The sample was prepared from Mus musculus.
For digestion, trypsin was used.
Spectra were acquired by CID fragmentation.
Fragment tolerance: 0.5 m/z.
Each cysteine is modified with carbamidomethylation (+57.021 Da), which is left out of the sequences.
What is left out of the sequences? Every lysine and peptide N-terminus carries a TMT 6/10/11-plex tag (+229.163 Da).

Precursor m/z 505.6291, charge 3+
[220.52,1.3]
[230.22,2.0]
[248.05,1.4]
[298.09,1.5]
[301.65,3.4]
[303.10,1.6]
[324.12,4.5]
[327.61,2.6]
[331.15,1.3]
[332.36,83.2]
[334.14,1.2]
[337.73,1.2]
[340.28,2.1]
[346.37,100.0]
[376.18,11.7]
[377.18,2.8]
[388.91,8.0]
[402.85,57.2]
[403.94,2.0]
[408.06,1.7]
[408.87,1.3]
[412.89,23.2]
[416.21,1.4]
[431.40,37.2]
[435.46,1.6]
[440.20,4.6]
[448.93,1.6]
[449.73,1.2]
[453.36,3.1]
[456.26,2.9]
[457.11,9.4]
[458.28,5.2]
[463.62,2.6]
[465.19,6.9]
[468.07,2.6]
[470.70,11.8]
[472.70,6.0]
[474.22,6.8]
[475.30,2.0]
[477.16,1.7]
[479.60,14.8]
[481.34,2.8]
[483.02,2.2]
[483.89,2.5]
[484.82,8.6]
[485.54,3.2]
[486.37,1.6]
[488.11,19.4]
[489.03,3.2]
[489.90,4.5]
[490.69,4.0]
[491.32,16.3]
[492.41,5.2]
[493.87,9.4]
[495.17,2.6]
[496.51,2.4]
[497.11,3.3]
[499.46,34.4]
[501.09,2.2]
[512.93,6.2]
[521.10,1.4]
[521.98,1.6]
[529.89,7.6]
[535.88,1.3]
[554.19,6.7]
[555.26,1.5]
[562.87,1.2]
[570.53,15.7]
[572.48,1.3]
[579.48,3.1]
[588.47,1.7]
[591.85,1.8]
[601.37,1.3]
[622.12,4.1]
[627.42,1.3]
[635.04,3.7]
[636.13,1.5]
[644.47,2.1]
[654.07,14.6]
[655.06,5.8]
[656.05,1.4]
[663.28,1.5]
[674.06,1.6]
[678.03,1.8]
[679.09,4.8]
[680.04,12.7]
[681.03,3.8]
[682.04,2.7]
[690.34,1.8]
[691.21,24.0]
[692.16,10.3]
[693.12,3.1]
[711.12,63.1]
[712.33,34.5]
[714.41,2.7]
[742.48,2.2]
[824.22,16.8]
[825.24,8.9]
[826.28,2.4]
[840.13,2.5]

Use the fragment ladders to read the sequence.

Precursor at m/z 505.6291 and 3+, hence neutral mass 1513.865 Da.

Take water plus a proton (19.018) as the start and read the y series from the C-terminus:
y1 376.18: +357.16 = K(+229.16)
y2 491.32: +115.14 = D
y3 654.07: +162.75 = Y
y4 711.12: +57.05 = G
y5 824.22: +113.10 = L/I
Interval from the last y ion to the full peptide (MH+): 690.65 = a stretch of undetermined residues

We read the b series from the N-terminus, starting from a proton (1.007):
b2 457.11: +456.10 = possibly A + R, or L/I + N, or Q + V, after taking off the terminal +229.16 (order not shown)
b3 554.19: +97.08 = P
b4 691.21: +137.02 = H

Sequence with mass gaps: [456.10]PHLGYDK. L is written for L/I.

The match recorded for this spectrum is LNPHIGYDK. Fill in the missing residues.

The gap of 456.10 is (tmt)-LN, calculated 456.290.
The peptide's calculated mass is 1513.866 Da.

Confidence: very strong
Interpreted peaks:
- b(4)^2, 346.37
- y(4), 711.12
- b(5)^2, 402.85
- b(6)^2, 431.40
- parent-H2O^3, 499.46
- b(4), 691.21
- y(5)^2, 412.89
- y(5), 824.22
- y(2), 491.32
- b(8)^2, 570.53
- y(3), 654.07
- y(1), 376.18
- b(4)+i, 692.16
- b(2), 457.11
- y(5)+i, 825.24
- b(3), 554.19
- y(3)+i, 655.06
- y(2)+i, 492.41
- y(1)+i, 377.18
- b(3)+i, 555.26